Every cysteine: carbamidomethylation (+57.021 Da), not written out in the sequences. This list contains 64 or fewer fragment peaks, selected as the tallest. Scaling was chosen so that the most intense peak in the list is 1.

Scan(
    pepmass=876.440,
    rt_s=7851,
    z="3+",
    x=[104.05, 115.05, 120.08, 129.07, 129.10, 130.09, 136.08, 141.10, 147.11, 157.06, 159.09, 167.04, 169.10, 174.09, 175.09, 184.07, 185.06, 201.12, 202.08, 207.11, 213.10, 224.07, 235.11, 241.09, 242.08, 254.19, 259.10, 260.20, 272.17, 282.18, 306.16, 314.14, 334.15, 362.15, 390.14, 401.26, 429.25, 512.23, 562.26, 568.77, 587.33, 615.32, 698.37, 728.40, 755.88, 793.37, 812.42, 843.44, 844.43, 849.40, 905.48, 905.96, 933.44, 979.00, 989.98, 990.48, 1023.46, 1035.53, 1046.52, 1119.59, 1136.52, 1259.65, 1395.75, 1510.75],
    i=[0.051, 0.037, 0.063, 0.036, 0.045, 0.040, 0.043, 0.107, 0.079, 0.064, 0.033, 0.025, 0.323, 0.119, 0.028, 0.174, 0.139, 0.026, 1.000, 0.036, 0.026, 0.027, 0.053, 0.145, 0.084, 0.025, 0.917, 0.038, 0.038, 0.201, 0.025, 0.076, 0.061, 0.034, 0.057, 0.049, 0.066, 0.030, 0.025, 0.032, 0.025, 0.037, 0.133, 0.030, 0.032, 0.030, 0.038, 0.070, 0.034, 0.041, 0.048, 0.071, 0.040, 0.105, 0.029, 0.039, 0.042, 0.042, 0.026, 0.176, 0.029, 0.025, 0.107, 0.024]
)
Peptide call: NSGMPAIFWLDPYRPHENELIK
Conf.: high
PTMs: none; Molecular formula: C121H179N31O33S; Observed mass: 2626.298 Da
Peak identities: {"147.11": "y1", "260.20": "y2", "1395.75": "y11", "698.37": "y11²⁺", "1510.75": "y12", "755.88": "y12²⁺", "812.42": "y13²⁺", "905.48": "y14²⁺", "979.00": "y15²⁺", "1035.53": "y16²⁺", "1119.59": "y18²⁺", "202.08": "b2", "259.10": "b3", "390.14": "b4", "129.10": "y1-H2O", "130.09": "y1-NH3", "184.07": "b2-H2O", "185.06": "b2-NH3", "241.09": "b3-H2O", "242.08": "b3-NH3", "933.44": "b16-NH3²⁺", "174.09": "a2", "362.15": "a4", "141.10": "PA-CO internal", "169.10": "PA internal", "282.18": "PAI internal", "306.16": "FW-CO internal", "334.15": "FW internal", "429.25": "PAIF internal", "562.26": "FWLD internal", "615.32": "PAIFW internal", "104.05": "immonium M", "120.08": "immonium F", "136.08": "immonium Y", "159.09": "immonium W"}

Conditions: Digestion was done with trypsin. Data were collected with HCD fragmentation on Q Exactive.